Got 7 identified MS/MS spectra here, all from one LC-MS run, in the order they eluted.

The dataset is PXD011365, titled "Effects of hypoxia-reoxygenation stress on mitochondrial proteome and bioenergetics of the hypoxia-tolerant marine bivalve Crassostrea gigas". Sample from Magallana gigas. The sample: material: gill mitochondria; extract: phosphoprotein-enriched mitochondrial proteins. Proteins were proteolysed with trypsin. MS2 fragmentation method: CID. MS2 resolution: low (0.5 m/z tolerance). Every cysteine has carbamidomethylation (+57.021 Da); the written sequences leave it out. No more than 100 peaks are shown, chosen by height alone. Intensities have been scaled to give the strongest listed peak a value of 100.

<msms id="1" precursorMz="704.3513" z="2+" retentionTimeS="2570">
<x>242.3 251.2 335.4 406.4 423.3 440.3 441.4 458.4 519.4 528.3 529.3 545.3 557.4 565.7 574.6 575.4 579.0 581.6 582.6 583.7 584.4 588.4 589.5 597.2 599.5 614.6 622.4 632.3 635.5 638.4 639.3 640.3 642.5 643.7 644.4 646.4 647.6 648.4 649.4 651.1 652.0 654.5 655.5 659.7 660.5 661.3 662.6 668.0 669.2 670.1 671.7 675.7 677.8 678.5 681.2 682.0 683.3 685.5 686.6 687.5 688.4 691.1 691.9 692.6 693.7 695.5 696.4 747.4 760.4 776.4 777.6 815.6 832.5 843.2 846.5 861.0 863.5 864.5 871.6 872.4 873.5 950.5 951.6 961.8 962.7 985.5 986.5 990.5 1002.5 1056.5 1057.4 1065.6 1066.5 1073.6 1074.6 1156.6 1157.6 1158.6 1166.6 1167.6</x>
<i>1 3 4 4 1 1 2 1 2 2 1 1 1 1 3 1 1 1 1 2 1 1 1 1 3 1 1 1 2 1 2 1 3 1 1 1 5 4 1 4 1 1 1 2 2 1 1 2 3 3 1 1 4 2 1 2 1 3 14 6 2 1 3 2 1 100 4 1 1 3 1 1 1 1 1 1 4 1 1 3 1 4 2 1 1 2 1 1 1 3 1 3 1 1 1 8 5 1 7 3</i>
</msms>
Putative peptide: QITDSSQELASTK
How sure: 99%
Fragment assignments: 335.4 -> y_3, 406.4 -> y_4, 519.4 -> y_5, 528.3 -> b_5-NH3, 695.5 -> p-H2O^2+, 776.4 -> y_7, 863.5 -> y_8, 864.5 -> y_8 iso1, 872.4 -> b_8-NH3, 873.5 -> b_8-NH3 iso1, 950.5 -> y_9, 951.6 -> y_9 iso1, 985.5 -> b_9-NH3, 986.5 -> b_9-NH3 iso1, 1056.5 -> b_10-NH3, 1057.4 -> b_10-NH3 iso1, 1065.6 -> y_10, 1066.5 -> y_10 iso1, 1166.6 -> y_11, 1167.6 -> y_11 iso1

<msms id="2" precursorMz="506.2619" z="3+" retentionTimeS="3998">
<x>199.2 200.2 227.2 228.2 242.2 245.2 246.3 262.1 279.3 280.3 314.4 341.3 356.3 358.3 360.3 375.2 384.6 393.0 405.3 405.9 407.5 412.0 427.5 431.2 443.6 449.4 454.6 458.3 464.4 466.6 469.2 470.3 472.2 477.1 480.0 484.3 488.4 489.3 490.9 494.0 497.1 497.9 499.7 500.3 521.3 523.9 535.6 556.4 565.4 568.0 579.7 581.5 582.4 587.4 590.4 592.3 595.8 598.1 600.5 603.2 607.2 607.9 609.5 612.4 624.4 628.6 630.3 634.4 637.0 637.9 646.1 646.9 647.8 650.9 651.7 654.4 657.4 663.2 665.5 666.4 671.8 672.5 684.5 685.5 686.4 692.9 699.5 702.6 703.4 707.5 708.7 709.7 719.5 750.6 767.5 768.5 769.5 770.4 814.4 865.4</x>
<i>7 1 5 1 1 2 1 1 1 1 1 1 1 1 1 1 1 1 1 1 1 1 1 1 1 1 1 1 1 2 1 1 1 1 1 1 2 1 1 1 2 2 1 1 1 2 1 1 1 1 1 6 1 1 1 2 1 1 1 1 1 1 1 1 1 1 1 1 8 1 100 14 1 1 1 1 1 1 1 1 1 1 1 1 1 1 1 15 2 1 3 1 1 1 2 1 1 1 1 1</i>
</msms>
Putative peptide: LLEDDVIEKEGEK
How sure: 90%
Fragment assignments: 199.2 -> a_2, 227.2 -> b_2, 466.6 -> y_8^2+, 523.9 -> y_9^2+, 581.5 -> y_10^2+, 637.0 -> y_11-H2O^2+, 646.1 -> y_11^2+, 702.6 -> y_12^2+

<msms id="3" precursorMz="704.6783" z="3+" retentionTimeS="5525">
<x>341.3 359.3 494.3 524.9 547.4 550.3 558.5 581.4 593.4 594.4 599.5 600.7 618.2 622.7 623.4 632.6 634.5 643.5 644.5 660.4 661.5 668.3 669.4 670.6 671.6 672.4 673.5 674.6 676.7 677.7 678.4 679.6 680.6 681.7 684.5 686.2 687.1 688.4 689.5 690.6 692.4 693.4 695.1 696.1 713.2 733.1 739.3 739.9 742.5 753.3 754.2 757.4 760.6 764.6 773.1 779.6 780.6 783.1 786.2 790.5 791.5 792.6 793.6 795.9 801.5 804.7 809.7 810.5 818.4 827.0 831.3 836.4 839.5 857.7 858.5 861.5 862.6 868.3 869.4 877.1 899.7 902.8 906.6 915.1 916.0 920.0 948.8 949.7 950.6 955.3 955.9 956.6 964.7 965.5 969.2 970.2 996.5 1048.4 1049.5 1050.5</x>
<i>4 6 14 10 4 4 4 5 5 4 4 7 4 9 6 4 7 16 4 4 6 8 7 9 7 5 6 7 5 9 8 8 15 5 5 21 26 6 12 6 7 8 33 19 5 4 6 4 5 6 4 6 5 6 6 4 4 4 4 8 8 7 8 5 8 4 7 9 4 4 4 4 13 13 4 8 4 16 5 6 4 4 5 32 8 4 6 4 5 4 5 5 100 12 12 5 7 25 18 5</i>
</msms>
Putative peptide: AIVDERPTSFQDCVTFAR
How sure: 99%
Fragment assignments: 494.3 -> y_4, 622.7 -> b_11^2+, 643.5 -> y_16^3+, 680.6 -> b_12^2+, 857.7 -> y_14^2+, 868.3 -> y_7, 869.4 -> y_7 iso1, 915.1 -> y_15^2+, 964.7 -> y_16^2+, 969.2 -> b_17^2+ or b_9, 996.5 -> y_8

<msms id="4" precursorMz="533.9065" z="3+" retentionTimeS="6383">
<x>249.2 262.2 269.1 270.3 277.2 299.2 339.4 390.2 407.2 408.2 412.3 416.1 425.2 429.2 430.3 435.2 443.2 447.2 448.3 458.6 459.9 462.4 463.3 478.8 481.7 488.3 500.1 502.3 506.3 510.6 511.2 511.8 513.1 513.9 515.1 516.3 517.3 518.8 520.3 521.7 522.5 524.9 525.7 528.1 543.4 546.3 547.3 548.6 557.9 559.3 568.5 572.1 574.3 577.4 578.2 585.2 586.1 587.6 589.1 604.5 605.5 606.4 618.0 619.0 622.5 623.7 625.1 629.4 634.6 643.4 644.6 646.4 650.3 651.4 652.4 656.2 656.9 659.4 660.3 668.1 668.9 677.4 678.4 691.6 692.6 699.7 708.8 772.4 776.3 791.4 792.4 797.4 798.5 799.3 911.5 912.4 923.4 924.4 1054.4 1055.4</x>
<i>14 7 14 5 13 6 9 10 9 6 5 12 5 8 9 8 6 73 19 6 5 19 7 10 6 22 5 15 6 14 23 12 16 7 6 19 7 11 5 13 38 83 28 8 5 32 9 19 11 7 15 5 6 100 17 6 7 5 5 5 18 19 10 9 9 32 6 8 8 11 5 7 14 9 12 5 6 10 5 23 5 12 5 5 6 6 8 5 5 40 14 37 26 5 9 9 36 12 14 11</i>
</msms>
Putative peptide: QWTGDMGFMVGTNR
How sure: 90%
Fragment assignments: 390.2 -> y_3, 416.1 -> b_3, 429.2 -> y_4-H2O, 447.2 -> y_4, 448.3 -> y_4 iso1, 462.4 -> b_8^2+, 518.8 -> b_9-H2O^2+, 546.3 -> y_5, 547.3 -> y_5 iso1, 577.4 -> b_10^2+, 643.4 -> y_12^2+, 659.4 -> y_6-H2O, 677.4 -> y_6, 678.4 -> y_6 iso1, 776.3 -> b_7, 923.4 -> b_8, 924.4 -> b_8 iso1, 1054.4 -> b_9, 1055.4 -> b_9 iso1

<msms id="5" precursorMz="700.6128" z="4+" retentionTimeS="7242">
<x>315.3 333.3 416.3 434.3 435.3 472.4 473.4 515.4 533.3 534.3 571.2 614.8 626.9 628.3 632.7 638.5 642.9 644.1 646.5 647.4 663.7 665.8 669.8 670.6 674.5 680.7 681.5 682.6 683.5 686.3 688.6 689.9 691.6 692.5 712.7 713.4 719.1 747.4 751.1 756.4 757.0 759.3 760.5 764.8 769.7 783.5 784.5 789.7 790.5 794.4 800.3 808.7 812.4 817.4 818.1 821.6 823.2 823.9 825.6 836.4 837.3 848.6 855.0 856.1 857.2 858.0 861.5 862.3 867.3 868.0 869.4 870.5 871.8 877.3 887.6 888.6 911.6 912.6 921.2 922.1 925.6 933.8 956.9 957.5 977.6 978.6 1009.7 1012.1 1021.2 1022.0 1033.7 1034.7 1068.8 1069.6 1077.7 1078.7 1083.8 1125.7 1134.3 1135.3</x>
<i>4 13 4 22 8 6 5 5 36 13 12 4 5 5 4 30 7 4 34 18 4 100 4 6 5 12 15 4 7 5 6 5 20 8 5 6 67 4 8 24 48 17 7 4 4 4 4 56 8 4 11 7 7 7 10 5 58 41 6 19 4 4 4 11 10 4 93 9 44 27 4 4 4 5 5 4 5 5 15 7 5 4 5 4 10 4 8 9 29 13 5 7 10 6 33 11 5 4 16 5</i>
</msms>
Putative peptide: SIGGSPGEVICQVAKDENAQLIVTGTR
How sure: 90%
Fragment assignments: 333.3 -> y_3, 434.3 -> y_4, 435.3 -> y_4 iso1, 533.3 -> y_5, 534.3 -> y_5 iso1, 646.5 -> y_6, 647.4 -> y_6 iso1, 756.4 -> a_9, 759.3 -> y_7, 800.3 -> b_16^2+ or y_22^3+, 867.3 -> y_25^3+, 887.6 -> y_8, 888.6 -> y_8 iso1, 1012.1 -> b_20-H2O^2+, 1021.2 -> b_20^2+, 1068.8 -> b_21-H2O^2+, 1077.7 -> b_21^2+, 1134.3 -> b_22^2+

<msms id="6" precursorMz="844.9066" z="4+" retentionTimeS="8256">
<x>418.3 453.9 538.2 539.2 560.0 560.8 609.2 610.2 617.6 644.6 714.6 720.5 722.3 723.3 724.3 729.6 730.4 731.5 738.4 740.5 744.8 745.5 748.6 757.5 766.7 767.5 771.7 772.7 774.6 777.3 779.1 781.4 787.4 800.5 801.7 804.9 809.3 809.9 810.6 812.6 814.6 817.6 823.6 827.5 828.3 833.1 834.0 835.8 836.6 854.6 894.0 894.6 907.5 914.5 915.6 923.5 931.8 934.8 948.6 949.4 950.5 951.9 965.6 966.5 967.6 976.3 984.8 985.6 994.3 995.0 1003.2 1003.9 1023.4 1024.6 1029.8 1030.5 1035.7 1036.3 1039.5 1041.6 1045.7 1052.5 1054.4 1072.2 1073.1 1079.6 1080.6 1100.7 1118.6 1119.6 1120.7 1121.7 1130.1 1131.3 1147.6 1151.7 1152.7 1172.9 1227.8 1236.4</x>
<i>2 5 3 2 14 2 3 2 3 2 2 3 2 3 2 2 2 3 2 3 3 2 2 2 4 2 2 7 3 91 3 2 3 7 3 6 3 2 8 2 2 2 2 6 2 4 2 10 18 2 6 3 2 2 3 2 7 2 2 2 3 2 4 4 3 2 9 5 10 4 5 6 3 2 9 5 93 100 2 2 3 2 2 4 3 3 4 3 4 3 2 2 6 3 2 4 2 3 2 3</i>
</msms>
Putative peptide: SGQPGGTIGDFITDRLDDANLDPDAPPHDTLR
How sure: 98%
Fragment assignments: 560.0 -> y_10^2+, 836.6 -> y_22^3+, 1035.7 -> y_29^3+, 1118.6 -> y_10, 1119.6 -> y_10 iso1

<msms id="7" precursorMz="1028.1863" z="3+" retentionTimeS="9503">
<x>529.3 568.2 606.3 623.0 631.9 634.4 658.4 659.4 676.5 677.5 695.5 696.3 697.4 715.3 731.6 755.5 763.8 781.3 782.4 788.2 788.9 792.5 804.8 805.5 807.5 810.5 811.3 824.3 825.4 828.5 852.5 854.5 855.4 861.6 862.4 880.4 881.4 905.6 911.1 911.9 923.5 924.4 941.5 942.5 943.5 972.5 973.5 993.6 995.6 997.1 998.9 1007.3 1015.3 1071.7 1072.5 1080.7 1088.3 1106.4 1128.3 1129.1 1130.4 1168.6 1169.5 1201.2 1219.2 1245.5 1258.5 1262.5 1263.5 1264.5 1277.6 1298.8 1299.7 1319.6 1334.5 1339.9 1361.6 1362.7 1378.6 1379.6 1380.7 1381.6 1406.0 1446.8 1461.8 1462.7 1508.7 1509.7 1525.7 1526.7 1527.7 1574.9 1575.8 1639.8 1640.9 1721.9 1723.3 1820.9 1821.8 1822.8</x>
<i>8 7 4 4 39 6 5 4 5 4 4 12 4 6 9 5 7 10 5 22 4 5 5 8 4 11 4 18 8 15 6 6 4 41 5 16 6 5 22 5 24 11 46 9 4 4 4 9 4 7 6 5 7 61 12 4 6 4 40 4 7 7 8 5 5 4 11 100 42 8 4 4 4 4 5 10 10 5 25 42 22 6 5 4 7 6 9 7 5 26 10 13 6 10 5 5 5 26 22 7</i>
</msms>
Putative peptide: SLSELGQIIPMEYIFVPELVQQYDDR
How sure: 99%
Fragment assignments: 568.2 -> y_4, 631.9 -> y_10^2+, 696.3 -> y_5, 715.3 -> b_7, 731.6 -> b_13^2+, 788.2 -> b_14^2+, 810.5 -> b_8-H2O, 811.3 -> b_8-H2O iso1, 824.3 -> y_6, 825.4 -> y_6 iso1, 828.5 -> b_8, 861.6 -> b_15^2+, 911.1 -> b_16^2+, 923.5 -> y_7 or b_9-H2O, 941.5 -> b_9, 942.5 -> b_9 iso1, 1071.7 -> y_17^2+, 1080.7 -> b_19^2+, 1128.3 -> y_18^2+, 1169.5 -> b_11, 1258.5 -> b_22^2+, 1262.5 -> y_10, 1263.5 -> y_10 iso1, 1298.8 -> b_12, 1299.7 -> b_12 iso1, 1339.9 -> b_23^2+, 1361.6 -> y_11, 1362.7 -> y_11 iso1, 1461.8 -> b_13, 1462.7 -> b_13 iso1, 1508.7 -> y_12, 1509.7 -> y_12 iso1, 1574.9 -> b_14, 1575.8 -> b_14 iso1, 1721.9 -> b_15, 1820.9 -> b_16, 1821.8 -> b_16 iso1